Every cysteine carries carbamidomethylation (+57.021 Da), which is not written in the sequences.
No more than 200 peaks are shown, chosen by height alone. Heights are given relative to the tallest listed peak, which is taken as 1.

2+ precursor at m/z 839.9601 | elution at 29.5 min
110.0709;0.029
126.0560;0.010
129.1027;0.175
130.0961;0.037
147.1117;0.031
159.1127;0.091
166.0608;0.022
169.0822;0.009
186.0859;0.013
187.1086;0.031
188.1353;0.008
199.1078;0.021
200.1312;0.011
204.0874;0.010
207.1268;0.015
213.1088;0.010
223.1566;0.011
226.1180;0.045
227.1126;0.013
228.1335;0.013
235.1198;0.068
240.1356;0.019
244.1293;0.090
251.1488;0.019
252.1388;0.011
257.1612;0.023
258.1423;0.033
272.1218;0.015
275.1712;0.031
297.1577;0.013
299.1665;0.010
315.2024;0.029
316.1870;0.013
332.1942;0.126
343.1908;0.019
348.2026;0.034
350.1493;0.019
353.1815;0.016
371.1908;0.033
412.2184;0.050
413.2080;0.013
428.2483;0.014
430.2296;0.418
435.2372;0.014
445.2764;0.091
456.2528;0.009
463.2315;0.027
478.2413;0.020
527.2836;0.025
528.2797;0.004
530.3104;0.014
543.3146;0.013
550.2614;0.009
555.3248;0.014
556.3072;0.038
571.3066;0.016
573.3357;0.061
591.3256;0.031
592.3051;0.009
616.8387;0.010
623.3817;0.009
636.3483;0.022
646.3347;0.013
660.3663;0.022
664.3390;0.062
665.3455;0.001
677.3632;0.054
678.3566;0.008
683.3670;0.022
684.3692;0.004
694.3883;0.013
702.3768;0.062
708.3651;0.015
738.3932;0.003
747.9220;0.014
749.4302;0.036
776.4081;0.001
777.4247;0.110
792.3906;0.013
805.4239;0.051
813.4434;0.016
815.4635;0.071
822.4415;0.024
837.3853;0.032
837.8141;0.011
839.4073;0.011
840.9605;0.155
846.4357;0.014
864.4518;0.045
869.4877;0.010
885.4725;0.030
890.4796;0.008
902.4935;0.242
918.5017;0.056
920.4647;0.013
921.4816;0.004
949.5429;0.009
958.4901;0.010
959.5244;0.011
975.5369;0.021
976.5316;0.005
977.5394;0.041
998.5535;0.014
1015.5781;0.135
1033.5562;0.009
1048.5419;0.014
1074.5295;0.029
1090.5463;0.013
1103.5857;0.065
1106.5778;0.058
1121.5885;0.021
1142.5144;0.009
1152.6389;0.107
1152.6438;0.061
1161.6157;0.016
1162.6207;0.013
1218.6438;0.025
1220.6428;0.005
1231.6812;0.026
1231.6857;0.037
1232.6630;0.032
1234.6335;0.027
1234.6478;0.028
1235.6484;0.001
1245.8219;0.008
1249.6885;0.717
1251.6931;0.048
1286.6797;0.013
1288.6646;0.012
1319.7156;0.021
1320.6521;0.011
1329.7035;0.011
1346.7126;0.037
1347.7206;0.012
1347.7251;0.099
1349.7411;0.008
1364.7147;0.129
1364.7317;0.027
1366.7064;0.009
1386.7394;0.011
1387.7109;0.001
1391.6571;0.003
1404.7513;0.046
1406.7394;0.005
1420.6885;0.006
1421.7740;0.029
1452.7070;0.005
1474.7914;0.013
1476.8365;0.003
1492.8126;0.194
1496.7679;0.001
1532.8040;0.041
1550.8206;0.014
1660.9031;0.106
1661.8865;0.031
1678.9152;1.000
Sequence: SVKDPHLSLEQLGQK
ID confidence: almost certain
Monoisotopic mass: 1677.9050 Da; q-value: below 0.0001; Source protein: Mucin-2 (MUC2, Q02817); Protein's organism: Homo sapiens; Observed mass: 1677.906 Da; Residues the ladder does not order: S1-V2
Peak assignments:
  110.0709 imm(H)
  129.1027 y1-H2O
  147.1117 y1
  159.1127 a2
  186.0859 int(GQ)
  187.1086 b2
  223.1566 int(HL-CO)
  235.1198 int(PH)
  244.1293 int(KD)
  251.1488 int(HL)
  257.1612 y2-H2O
  258.1423 y2-NH3
  275.1712 y2
  315.2024 b3
  332.1942 y3
  348.2026 int(PHL)
  353.1815 int(LEQ-H2O)
  371.1908 int(LEQ)
  412.2184 b4-H2O
  428.2483 y4-NH3
  430.2296 b4
  435.2372 int(PHLS)
  445.2764 y4
  463.2315 int(DPHL)
  478.2413 int(KDPH)
  527.2836 b5
  556.3072 y5-NH3
  573.3357 y5
  616.8387 y11-NH3²⁺
  636.3483 a6
  646.3347 b6-H2O
  664.3390 b6
  665.3455 b6 isotope
  677.3632 int(PHLSLE)
  702.3768 y6
  738.3932 y13-NH3²⁺
  749.4302 a7
  777.4247 b7
  815.4635 y7
  864.4518 b8
  885.4725 y8-NH3
  902.4935 y8
  949.5429 a9
  959.5244 b9-H2O
  977.5394 b9
  998.5535 y9-NH3
  1015.5781 y9
  1106.5778 b10
  1152.6389 y10
  1231.6812 y11-H2O
  1232.6630 y11-NH3
  1234.6478 b11
  1235.6484 b11 isotope
  1249.6885 y11
  1329.7035 b12-H2O
  1346.7126 y12-H2O
  1347.7206 y12-H2O isotope
  1347.7251 b12
  1364.7147 y12
  1386.7394 b13-H2O
  1387.7109 b13-NH3
  1404.7513 b13
  1474.7914 y13-H2O
  1492.8126 y13
  1532.8040 b14
  1678.9152 parent

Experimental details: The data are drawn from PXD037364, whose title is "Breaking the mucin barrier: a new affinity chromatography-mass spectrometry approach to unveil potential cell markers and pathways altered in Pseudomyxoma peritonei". Organisms in this study: Homo sapiens and Trypanosoma cruzi cruzi. The protease used was trypsin. Instrument = TripleTOF 6600.